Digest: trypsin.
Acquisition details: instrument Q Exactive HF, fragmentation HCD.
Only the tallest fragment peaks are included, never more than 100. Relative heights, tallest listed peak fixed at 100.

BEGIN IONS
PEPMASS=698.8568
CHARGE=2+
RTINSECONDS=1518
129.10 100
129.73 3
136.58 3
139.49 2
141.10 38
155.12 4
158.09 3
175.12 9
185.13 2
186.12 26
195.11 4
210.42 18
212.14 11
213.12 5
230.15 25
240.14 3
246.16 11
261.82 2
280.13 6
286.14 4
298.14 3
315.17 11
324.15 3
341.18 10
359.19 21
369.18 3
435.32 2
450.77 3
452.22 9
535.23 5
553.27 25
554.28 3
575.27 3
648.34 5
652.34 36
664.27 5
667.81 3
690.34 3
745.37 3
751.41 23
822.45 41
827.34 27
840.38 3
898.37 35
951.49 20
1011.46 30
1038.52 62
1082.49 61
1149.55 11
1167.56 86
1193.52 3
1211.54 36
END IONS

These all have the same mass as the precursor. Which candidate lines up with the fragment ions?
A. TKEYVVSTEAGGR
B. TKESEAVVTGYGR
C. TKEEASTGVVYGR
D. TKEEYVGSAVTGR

B, which is TKESEAVVTGYGR. Per candidate, the matched b and y ions number 6 for A, 14 for B, 8 for C and 6 for D.

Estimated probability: 99%
Marked peaks:
158.09 → y1-NH3+
175.12 → y1+
212.14 → b2-H2O+
213.12 → b2-NH3+
230.15 → b2+
341.18 → b3-H2O+
359.19 → b3+
452.22 → y4+
553.27 → y5+
575.27 → b5+
648.34 → y12++
652.34 → y6+
690.34 → precursor-NH3++
745.37 → b7+
751.41 → y7+
822.45 → y8+
951.49 → y9+
1038.52 → y10+
1149.55 → y11-H2O+
1167.56 → y11+